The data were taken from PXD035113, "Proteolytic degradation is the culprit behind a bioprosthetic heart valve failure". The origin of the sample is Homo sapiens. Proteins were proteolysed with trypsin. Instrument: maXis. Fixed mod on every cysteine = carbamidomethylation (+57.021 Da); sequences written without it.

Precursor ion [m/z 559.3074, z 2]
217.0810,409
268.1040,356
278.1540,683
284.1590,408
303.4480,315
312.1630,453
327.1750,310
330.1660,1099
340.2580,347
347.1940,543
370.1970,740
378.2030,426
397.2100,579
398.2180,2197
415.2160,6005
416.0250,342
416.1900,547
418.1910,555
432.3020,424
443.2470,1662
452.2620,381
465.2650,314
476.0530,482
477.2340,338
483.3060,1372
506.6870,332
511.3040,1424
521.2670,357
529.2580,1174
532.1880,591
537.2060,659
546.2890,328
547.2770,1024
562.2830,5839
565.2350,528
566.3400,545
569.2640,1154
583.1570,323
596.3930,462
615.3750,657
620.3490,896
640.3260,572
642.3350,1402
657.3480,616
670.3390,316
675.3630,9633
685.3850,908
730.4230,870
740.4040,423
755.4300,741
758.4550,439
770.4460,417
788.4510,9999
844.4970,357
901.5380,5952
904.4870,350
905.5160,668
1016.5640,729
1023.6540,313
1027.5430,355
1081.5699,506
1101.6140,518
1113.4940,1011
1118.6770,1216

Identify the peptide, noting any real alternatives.
TDILLFHMK
Estimated confidence: 99%

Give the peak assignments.
| m/z | ion |
|---|---|
| 788.4510 | y6 |
| 675.3630 | y5 |
| 415.2160 | y3 |
| 901.5380 | y7 |
| 562.2830 | y4 |
| 398.2180 | int. LFH |
| 443.2470 | b4 |
| 511.3040 | int. LLFH |
| 529.2580 | int. LFHM |
| 330.1660 | b3 |
| 685.3850 | b6-18 |
| 1016.5640 | y8 |
| 278.1540 | y2 |
| 217.0810 | b2 |
| 340.2580 | int. ILL |

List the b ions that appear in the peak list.
b2, b3 and b4.

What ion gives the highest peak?
Ion y6 is the peak at m/z 788.4510: the last 6 residues (LLFHMK), charge 1+.